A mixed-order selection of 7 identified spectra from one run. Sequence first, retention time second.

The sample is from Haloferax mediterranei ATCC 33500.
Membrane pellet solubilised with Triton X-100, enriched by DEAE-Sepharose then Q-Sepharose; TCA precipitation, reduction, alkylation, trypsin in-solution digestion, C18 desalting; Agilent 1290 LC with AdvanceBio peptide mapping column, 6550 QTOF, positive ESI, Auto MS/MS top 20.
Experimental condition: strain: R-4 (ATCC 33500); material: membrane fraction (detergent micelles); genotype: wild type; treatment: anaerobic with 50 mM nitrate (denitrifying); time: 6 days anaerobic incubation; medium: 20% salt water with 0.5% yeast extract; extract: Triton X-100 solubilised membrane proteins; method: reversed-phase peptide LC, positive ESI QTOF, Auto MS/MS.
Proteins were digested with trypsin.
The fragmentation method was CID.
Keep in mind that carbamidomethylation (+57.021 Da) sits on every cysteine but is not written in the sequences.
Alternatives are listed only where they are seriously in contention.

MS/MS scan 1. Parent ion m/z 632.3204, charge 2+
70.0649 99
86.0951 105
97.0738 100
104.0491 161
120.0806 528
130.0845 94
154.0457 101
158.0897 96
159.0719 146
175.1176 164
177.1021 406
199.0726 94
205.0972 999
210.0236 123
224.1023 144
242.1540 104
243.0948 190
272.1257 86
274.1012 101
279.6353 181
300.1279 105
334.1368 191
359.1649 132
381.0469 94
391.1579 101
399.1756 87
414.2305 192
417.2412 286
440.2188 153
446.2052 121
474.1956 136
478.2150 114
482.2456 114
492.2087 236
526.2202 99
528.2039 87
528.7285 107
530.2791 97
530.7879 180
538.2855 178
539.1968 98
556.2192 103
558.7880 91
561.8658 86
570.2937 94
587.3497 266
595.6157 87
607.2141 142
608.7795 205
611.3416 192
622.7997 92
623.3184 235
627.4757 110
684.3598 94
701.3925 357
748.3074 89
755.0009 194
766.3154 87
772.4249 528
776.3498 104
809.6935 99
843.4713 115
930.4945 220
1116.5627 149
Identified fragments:
- 175.1176: y(1) +R
- 417.2412: y(3) +LE
- 587.3497: y(5) +AV
- 701.3925: y(6) +N
- 772.4249: y(7) +A
- 843.4713: y(8) +A
- 930.4945: y(9) +S
- 530.2791: y(10)²⁺ +E
- 1116.5627: y(11) +G
- 558.7880: y(11)²⁺
- 205.0972: b(2) +FG
- 334.1368: b(3) +E
- 492.2087: b(5) +SA
- 158.0897: y(1)-NH3
- 684.3598: y(6)-NH3
- 474.1956: b(5)-H2O
- 177.1021: a(2)
- 623.3184: precursor-H2O²⁺
- 274.1012: internal GES
- 86.0951: immonium L/I
- 120.0806: immonium F
Candidates:
1. FGESAANAVLER 99%
Elution time: 49.4 minutes

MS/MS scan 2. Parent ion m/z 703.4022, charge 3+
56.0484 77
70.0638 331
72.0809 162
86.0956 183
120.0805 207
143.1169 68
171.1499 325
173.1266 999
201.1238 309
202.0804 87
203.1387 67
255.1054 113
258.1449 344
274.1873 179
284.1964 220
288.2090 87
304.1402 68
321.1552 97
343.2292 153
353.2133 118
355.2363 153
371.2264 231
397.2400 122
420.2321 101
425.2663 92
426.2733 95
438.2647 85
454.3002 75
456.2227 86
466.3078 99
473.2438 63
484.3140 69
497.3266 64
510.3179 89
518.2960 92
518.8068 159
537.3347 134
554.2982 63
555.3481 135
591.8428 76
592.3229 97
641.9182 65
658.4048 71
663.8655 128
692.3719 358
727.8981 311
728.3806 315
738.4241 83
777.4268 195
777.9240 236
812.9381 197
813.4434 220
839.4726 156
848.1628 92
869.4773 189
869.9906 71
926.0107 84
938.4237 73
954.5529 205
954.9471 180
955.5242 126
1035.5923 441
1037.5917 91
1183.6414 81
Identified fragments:
- 425.2663: y(3) +HLR
- 554.2982: y(4) +E
- 738.4241: y(6) +AL
- 839.4726: y(7) +T
- 420.2321: y(7)²⁺
- 1035.5923: y(9) +PV
- 518.2960: y(9)²⁺
- 591.8428: y(10)²⁺ +F
- 663.8655: y(12)²⁺ +GS
- 692.3719: y(13)²⁺ +G
- 727.8981: y(14)²⁺ +A
- 777.4268: y(15)²⁺ +V
- 812.9381: y(16)²⁺ +A
- 869.4773: y(17)²⁺ +L
- 926.0107: y(18)²⁺ +L
- 954.5529: y(19)²⁺ +G
- 201.1238: b(2) +TV
- 258.1449: b(3) +G
- 371.2264: b(4) +L
- 484.3140: b(5) +L
- 555.3481: b(6) +A
- 353.2133: b(4)-H2O
- 466.3078: b(5)-H2O
- 537.3347: b(6)-H2O
- 173.1266: a(2)
- 202.0804: internal GGS
- 284.1964: internal GLL
- 355.2363: internal GLLA
- 70.0638: immonium P
- 72.0809: immonium V
- 86.0956: immonium L/I
- 120.0805: immonium F
- 777.9240: y(15)²⁺ iso1
- 813.4434: y(16)²⁺ iso1
Candidates:
1. TVGLLAVAGGSFPVTALEHLR 99%
Elution time: 107.4 minutes

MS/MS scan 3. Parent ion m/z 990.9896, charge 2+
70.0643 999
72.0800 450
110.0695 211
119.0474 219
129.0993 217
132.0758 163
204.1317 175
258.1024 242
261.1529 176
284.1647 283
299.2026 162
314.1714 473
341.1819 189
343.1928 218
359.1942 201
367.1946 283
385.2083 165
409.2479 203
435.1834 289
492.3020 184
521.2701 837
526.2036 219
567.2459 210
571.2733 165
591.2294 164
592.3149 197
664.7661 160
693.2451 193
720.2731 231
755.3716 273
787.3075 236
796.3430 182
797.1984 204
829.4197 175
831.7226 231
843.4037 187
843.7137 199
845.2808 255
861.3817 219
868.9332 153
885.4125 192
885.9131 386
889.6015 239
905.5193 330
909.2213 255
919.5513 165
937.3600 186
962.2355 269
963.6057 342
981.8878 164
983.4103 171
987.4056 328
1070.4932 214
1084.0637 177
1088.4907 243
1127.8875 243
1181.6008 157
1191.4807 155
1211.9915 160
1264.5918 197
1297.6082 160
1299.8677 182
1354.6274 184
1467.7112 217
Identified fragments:
- 204.1317: y(2) +GK
- 261.1529: y(3) +G
- 521.2701: y(5) +PY
- 592.3149: y(6) +A
- 755.3716: y(7) +Y
- 1297.6082: y(11)
- 1467.7112: y(13) +GI
- 314.1714: b(3) +ELA
- 385.2083: b(4) +A
- 571.2733: b(6) +EG
- 367.1946: b(4)-H2O
- 70.0643: immonium P
- 72.0800: immonium V
Candidates:
1. ELAAEGIEVWQYAPYGGK 99%
Elution time: 84.2 minutes

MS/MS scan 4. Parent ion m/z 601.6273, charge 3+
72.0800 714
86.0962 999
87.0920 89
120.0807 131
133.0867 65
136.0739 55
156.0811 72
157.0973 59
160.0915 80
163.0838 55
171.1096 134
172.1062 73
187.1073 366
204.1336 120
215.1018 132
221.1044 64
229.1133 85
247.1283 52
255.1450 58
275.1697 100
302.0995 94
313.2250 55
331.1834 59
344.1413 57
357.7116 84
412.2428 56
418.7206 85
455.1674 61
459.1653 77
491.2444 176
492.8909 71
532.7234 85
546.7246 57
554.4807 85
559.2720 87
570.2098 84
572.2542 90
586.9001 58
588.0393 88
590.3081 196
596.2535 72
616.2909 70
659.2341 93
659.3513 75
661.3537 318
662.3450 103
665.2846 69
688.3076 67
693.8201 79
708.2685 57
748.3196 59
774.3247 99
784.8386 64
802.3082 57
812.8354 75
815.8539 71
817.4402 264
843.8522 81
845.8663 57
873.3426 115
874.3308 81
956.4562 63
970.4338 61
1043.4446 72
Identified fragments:
- 204.1336: y(2) +GK
- 275.1697: y(3) +A
- 491.2444: y(5) +SE
- 590.3081: y(6) +V
- 661.3537: y(7) +A
- 331.1834: y(7)²⁺
- 817.4402: y(9) +GV
- 215.1018: b(2) +DV
- 344.1413: b(3) +E
- 459.1653: b(4) +D
- 572.2542: b(5) +I
- 802.3082: b(7) +DD
- 873.3426: b(8) +A
- 1043.4446: b(10) +IG
- 187.1073: a(2)
- 157.0973: internal GV
- 302.0995: internal DDA
- 72.0800: immonium V
- 86.0962: immonium L/I
Candidates:
1. DVEDIDDAIGVAVSEAGK 99%
Elution time: 84.8 minutes

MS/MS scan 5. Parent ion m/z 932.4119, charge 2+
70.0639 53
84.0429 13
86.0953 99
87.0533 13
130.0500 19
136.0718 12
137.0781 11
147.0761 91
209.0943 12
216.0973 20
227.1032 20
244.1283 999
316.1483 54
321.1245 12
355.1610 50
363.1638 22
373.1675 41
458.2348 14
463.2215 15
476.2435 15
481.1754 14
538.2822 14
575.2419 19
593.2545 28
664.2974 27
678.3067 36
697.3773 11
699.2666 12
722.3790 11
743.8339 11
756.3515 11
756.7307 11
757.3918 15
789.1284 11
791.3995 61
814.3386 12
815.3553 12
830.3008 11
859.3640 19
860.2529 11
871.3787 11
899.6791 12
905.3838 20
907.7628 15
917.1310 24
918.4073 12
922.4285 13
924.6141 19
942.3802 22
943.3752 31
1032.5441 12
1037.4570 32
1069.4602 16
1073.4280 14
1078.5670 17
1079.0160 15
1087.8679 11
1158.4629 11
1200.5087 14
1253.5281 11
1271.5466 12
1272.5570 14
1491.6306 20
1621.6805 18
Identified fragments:
- 147.0761: y(1) +Q
- 244.1283: y(2) +P
- 373.1675: y(3) +E
- 593.2545: y(5) +GY
- 664.2974: y(6) +A
- 942.3802: y(8) +DY
- 1073.4280: y(9) +M
- 316.1483: b(3) +SDI
- 463.2215: b(4) +F
- 678.3067: b(6) +SQ
- 791.3995: b(7) +L
- 922.4285: b(8) +M
- 1037.4570: b(9) +D
- 1200.5087: b(10) +Y
- 1271.5466: b(11) +A
- 1491.6306: b(13) +GY
- 130.0500: y(1)-NH3
- 227.1032: y(2)-NH3
- 355.1610: y(3)-H2O
- 575.2419: y(5)-H2O
- 1253.5281: b(11)-H2O
- 216.0973: internal SQ
- 363.1638: internal FSQ
- 481.1754: internal MDYA
- 70.0639: immonium P
- 84.0429: immonium E-H2O
- 86.0953: immonium L/I
- 1272.5570: b(11) iso1
Candidates:
1. SDIFSQLMDYAGYEPQ 99%
Elution time: 106.3 minutes

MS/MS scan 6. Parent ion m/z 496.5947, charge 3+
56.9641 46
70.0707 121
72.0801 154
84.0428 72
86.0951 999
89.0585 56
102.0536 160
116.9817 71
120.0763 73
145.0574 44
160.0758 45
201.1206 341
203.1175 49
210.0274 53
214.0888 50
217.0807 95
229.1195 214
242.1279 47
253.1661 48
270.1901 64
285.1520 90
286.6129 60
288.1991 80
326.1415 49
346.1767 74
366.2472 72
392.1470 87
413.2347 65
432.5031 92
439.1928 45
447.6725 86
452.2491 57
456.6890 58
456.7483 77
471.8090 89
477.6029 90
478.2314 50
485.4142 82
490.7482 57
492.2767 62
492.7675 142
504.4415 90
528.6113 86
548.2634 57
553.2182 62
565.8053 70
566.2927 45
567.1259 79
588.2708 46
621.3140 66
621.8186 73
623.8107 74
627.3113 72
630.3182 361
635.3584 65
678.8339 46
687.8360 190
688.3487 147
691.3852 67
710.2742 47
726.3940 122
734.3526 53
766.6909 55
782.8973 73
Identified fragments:
- 288.1991: y(2) +LR
- 627.3113: y(5) +SHD
- 726.3940: y(6) +V
- 413.2347: y(7)²⁺ +V
- 456.7483: y(8)²⁺ +S
- 492.2767: y(9)²⁺ +A
- 565.8053: y(10)²⁺ +F
- 630.3182: y(11)²⁺ +E
- 687.8360: y(12)²⁺ +D
- 229.1195: b(2) +LD
- 621.3140: y(11)-H2O²⁺
- 621.8186: y(11)-NH3²⁺
- 678.8339: y(12)-H2O²⁺
- 201.1206: a(2)
- 392.1470: internal DEF
- 439.1928: internal VSHD
- 72.0801: immonium V
- 86.0951: immonium L/I
Candidates:
1. LDEFASVVSHDLR 90%
Elution time: 66.0 minutes

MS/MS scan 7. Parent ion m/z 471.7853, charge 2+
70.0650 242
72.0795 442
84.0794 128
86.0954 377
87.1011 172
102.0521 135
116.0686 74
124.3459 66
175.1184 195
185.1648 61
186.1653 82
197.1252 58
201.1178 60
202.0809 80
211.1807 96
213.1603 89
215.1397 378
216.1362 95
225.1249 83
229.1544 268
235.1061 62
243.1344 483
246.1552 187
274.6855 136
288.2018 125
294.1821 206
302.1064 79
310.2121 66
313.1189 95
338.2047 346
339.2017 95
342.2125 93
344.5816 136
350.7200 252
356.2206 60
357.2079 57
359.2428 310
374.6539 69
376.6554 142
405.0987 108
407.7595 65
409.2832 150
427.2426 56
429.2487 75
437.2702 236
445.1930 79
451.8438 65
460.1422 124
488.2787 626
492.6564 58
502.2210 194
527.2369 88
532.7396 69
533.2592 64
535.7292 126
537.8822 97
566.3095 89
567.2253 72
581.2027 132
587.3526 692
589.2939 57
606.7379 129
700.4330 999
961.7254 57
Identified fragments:
- 175.1184: y(1) +R
- 246.1552: y(2) +A
- 359.2428: y(3) +L
- 488.2787: y(4) +E
- 587.3526: y(5) +V
- 294.1821: y(5)²⁺
- 700.4330: y(6) +L
- 350.7200: y(6)²⁺
- 243.1344: b(2) +EL
- 356.2206: b(3) +L
- 342.2125: y(3)-NH3
- 225.1249: b(2)-H2O
- 338.2047: b(3)-H2O
- 437.2702: b(4)-H2O
- 566.3095: b(5)-H2O
- 215.1397: a(2)
- 185.1648: internal LV-CO
- 213.1603: internal LV
- 72.0795: immonium V
- 86.0954: immonium L/I
Candidates:
1. ELLVELAR 99%
Elution time: 63.1 minutes